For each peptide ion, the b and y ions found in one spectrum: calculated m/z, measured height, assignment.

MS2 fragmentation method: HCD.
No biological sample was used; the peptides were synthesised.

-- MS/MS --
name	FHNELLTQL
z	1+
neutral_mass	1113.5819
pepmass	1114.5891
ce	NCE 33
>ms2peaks
285.135 / 999 (b2)
399.178 / 460 (b3)
528.220 / 779 (b4)
641.304 / 609 (b5)
754.388 / 260 (b6)
855.436 / 80 (b7)
983.495 / 50 (b8)

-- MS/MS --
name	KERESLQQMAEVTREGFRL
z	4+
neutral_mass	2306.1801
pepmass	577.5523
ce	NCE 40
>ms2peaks
132.102 / 424 (y1)
272.148 / 40 (b4 2+)
288.203 / 40 (y2)
315.664 / 71 (b5 2+)
372.206 / 222 (b6 2+)
436.235 / 222 (b7 2+)
439.746 / 50 (y7 2+)
489.280 / 272 (y8 2+)
492.293 / 141 (y4)
500.265 / 111 (b8 2+)
543.289 / 71 (b4)
553.801 / 323 (y9 2+)
589.320 / 999 (y10 2+)
621.336 / 151 (y5)
630.321 / 151 (b5)
654.840 / 908 (y11 2+)
718.869 / 646 (y12 2+)
727.036 / 81 (y18 3+)
743.405 / 323 (b6)
765.883 / 202 (b13 2+)
782.899 / 131 (y13 2+)
871.463 / 232 (b7)

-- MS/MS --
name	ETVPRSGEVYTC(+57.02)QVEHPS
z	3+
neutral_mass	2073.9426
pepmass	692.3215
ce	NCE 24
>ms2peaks
203.103 / 609 (y2)
231.098 / 150 (b2)
330.166 / 60 (b3)
340.162 / 519 (y3)
348.669 / 60 (y6 2+)
364.190 / 20 (b7 2+)
428.685 / 380 (y7 2+)
469.204 / 440 (y4)
478.246 / 160 (b9 2+)
479.208 / 669 (y8 2+)
559.777 / 140 (b10 2+)
560.740 / 470 (y9 2+)
568.273 / 549 (y5)
610.301 / 220 (b11 2+)
690.317 / 40 (b12 2+)
696.331 / 559 (y6)
754.346 / 100 (b13 2+)
803.880 / 80 (b14 2+)
824.873 / 20 (y14 2+)
856.362 / 999 (y7)
873.399 / 829 (y15 2+)
922.933 / 230 (y16 2+)
936.931 / 80 (b16 2+)
955.484 / 909 (b9)
957.409 / 899 (y8)
1118.548 / 350 (b10)
1120.473 / 270 (y9)
1219.595 / 140 (b11)
1379.626 / 30 (b12)

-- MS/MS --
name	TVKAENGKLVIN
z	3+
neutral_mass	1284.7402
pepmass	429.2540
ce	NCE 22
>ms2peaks
133.061 / 999 (y1)
201.123 / 80 (b2)
246.145 / 20 (y2)
471.274 / 40 (b9 2+)
520.809 / 160 (b10 2+)
529.298 / 30 (b5)
543.319 / 70 (y10 2+)
577.351 / 110 (b11 2+)

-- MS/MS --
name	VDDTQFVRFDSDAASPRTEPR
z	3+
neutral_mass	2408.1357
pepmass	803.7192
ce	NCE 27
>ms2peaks
175.119 / 50 (y1)
215.103 / 10 (b2)
272.172 / 999 (y2)
378.212 / 10 (y6 2+)
492.765 / 519 (y9 2+)
502.262 / 10 (y4)
593.794 / 160 (y11 2+)
651.308 / 20 (y12 2+)
724.842 / 20 (y13 2+)
1004.972 / 20 (b18 2+)
1069.493 / 899 (b19 2+)
1118.019 / 10 (b20 2+)
1223.569 / 60 (b10)
1425.628 / 120 (b12)

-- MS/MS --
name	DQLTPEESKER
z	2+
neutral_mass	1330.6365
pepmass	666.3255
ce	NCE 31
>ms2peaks
175.119 / 50 (y1)
244.093 / 559 (b2)
357.177 / 260 (b3)
437.717 / 150 (y7 2+)
458.225 / 160 (b4)
488.241 / 110 (y8 2+)
519.289 / 30 (y4)
544.783 / 60 (y9 2+)
608.812 / 40 (y10 2+)
648.331 / 50 (y5)
777.374 / 30 (y6)
874.427 / 999 (y7)
975.474 / 340 (y8)
1088.558 / 170 (y9)